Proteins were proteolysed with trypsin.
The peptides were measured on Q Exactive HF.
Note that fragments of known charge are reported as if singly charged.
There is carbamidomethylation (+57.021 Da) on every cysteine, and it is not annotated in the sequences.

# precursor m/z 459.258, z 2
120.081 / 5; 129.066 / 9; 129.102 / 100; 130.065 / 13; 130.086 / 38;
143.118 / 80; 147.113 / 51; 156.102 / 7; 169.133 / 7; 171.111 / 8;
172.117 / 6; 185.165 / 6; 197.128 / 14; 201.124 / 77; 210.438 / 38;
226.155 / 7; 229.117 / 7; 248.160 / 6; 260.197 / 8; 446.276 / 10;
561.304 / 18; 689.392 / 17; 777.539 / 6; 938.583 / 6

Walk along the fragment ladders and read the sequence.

For the precursor at m/z 459.258 in charge state 2+, the neutral mass is 916.501 Da.

y series, C-terminal residue first, counted from water plus a proton (19.018):
y1 147.113: +128.095 = K
y2 260.197: +113.084 = L/I
y3 446.276: +186.079 = W
y4 561.304: +115.028 = D
y5 689.392: +128.088 = K
MH+ - last y ion: 228.12 = a gap that could be D + L/I, or E + V

Putting the steps together: <228.12>KDWLK. This is not a full sequence. Any L could be I.

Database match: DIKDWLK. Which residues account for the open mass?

228.12 = DI (calculated 228.111)
Whole peptide: calculated 916.502 Da, measured 916.501.

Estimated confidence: 99%
Marked peaks: 147.113 (y1), 260.197 (y2), 446.276 (y3), 561.304 (y4), 689.392 (y5), 229.117 (b2), 129.102 (y1-H2O), 130.086 (y1-NH3), 201.124 (a2)